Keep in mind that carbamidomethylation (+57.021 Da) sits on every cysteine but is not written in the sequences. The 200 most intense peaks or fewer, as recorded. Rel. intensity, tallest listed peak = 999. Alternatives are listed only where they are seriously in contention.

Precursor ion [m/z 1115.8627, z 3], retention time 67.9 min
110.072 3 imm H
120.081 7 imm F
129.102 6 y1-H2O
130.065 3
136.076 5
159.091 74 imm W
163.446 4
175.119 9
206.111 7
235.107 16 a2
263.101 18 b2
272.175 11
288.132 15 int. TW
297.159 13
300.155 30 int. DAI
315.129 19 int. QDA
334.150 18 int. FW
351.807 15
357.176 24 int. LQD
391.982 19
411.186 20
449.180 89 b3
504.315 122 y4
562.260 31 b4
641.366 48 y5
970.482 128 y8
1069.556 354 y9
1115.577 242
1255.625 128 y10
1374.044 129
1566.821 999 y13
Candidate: DFWLQDAIADLSDECPITWVEAEHPLFK (0.90)
Mods: only the fixed ones
Chemical formula: C154H221N35O47S
Monoisotopic mass: 3344.5700 Da
Mass error: -1.1 ppm

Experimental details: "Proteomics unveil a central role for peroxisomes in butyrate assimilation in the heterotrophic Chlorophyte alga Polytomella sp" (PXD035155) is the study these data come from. The biological material was derived from Polytomella sp. SAG 198.80. Conditions of this sample: strain: SAG 198.80; material: cells; medium: HBP medium with butyrate (1 gC/L); time: exponential growth phase. Proteins were digested with trypsin. Mass spectrometer used: Q Exactive HF.